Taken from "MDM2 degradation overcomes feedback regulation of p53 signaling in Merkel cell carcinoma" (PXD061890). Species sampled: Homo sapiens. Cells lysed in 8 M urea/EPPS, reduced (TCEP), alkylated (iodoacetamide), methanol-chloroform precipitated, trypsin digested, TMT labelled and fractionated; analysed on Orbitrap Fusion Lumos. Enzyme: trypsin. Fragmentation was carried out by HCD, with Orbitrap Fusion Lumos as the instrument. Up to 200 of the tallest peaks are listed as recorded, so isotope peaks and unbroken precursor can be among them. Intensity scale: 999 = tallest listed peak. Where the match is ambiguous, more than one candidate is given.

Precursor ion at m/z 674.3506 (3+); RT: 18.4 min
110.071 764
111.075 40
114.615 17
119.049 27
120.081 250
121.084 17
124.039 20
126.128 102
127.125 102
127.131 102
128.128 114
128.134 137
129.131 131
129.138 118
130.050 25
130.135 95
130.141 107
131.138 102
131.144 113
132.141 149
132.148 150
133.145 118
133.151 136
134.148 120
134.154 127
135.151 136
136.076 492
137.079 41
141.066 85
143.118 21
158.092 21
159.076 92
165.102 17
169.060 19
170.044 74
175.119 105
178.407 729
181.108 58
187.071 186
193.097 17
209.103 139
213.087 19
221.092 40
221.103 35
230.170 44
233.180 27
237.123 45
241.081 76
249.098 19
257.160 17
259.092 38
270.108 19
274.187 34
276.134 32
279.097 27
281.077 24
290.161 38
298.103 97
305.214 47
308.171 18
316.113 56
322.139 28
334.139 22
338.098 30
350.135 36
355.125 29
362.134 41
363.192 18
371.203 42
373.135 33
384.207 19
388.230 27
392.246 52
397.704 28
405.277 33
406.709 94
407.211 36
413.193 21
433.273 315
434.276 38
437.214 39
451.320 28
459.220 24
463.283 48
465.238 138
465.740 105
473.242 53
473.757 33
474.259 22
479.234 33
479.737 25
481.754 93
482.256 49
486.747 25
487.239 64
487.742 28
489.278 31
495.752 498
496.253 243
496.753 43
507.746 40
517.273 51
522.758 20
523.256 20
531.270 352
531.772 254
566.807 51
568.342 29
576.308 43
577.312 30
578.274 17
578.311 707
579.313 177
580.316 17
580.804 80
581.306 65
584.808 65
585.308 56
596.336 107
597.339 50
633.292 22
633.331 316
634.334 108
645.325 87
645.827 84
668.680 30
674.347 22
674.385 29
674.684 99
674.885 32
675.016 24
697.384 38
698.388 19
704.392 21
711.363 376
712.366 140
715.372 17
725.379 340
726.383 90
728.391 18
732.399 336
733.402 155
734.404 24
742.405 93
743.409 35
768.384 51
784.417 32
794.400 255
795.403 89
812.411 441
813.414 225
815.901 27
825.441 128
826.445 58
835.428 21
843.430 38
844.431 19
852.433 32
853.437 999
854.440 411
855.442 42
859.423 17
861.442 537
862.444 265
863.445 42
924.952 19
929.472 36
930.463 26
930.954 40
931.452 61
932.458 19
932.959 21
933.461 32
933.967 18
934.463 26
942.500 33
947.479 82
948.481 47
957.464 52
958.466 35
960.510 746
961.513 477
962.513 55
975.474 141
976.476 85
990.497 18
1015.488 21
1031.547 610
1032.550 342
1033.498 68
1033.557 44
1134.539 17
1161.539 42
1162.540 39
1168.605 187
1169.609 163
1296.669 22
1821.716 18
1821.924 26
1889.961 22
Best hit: [+304.2071]-SADFQHAVEVGSTNVR - near certain, 99%
PTMs: a TMTpro tag on the N-terminus
Error: +0.1 ppm
Share of listed intensity explained: 67%
Backbone bonds with an ion: 15 of 15
Source protein: Pyridoxal phosphate homeostasis protein (PLPBP, O94903)
Explained peaks:
- immonium H, 110.071
- immonium H 13C, 111.075
- immonium F, 120.081
- immonium F 13C, 121.084
- tag reporter, 126.128
- tag reporter, 127.125
- tag reporter, 127.131
- tag reporter, 128.128
- tag reporter, 128.134
- tag reporter, 129.131
- tag reporter, 129.138
- tag reporter, 130.135
- tag reporter, 130.141
- tag reporter, 131.138
- tag reporter, 131.144
- tag reporter, 132.141
- tag reporter, 132.148
- tag reporter, 133.145
- tag reporter, 133.151
- tag reporter, 134.148
- tag reporter, 134.154
- tag reporter, 135.151
- y1-NH3, 158.092
- internal AD-CO, 159.076
- y1, 175.119
- internal HA-CO, 181.108
- internal AD, 187.071
- internal HA, 209.103
- y2-NH3, 257.160
- y2, 274.187
- internal FQ, 276.134
- cleaved tag, 305.214
- internal HAV, 308.171
- internal ADF, 334.139
- y3-NH3, 371.203
- y3, 388.230
- b1, 392.246
- internal FQH, 413.193
- internal HAVE, 437.214
- b2, 463.283
- b6-H2O 2+, 486.747
- b6-NH3 2+, 487.239
- b6-NH3 2+ 13C, 487.742
- y4, 489.278
- b6 2+, 495.752
- b6 2+ 13C, 496.253
- b6 2+ 13C2, 496.753
- b7-NH3 2+, 522.758
- b7-NH3 2+ 13C, 523.256
- b7 2+, 531.270
- b7 2+ 13C, 531.772
- y5, 576.308
- y5 13C, 577.312
- b3, 578.311
- b3 13C, 579.313
- b3 13C2, 580.316
- b8 2+, 580.804
- b8 2+ 13C, 581.306
- y11 2+, 584.808
- y11 2+ 13C, 585.308
- y6, 633.331
- y6 13C, 634.334
- b9 2+, 645.325
- b9 2+ 13C, 645.827
- parent-NH3 3+, 668.680
- parent 3+, 674.347
- a4, 697.384
- a4 13C, 698.388
- y7-NH3, 715.372
- b4, 725.379
- b4 13C, 726.383
- y7, 732.399
- y7 13C, 733.402
- y7 13C2, 734.404
- a5, 825.441
- a5 13C, 826.445
- b5-H2O, 835.428
- y8-H2O, 843.430
- y8-H2O 13C, 844.431
- b5, 853.437
- b5 13C, 854.440
- b5 13C2, 855.442
- y8, 861.442
- y8 13C, 862.444
- y8 13C2, 863.445
- y9-H2O, 942.500
- y9, 960.510
- y9 13C, 961.513
- y9 13C2, 962.513
- b6, 990.497
- y10, 1031.547
- y10 13C, 1032.550
- y10 13C2, 1033.557
- y11, 1168.605
- y11 13C, 1169.609
- y12, 1296.669